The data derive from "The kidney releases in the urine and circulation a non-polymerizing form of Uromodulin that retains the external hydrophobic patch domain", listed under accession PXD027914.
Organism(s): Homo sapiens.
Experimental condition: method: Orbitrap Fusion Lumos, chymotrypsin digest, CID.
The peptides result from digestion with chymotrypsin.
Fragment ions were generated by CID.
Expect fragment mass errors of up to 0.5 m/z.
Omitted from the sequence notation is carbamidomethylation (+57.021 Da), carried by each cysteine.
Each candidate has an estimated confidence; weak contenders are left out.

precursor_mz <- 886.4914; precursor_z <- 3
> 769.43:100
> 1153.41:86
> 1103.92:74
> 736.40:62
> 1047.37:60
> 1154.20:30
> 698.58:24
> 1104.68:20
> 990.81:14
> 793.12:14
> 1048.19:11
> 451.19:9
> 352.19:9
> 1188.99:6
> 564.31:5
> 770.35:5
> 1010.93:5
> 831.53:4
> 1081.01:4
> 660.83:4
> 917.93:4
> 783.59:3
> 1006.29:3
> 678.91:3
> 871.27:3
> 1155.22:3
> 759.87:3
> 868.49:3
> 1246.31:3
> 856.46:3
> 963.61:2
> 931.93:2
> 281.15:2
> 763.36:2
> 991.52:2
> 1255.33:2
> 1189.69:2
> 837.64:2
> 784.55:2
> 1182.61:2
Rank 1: TALPVSVADGRISVAQGASKALLVADF via the M+1 peak (40%); else TALPVSVADGRISVAQ(+0.98)GASKALLVADF (35%)
The 1 Da shift has two readings: isotope or deamidation.
Fragment assignments (first sequence): y2 at 281.15, y3 at 352.19, y4 at 451.19, y5 at 564.31, y9 at 963.61, b16++ at 783.59, b21++ at 990.81, b22++ at 1047.37, b22+++ at 698.58, b23++ at 1103.92, b23+++ at 736.40, b24++ at 1153.41, b24+++ at 769.43, b25++ at 1188.99, b25+++ at 793.12, b26++ at 1246.31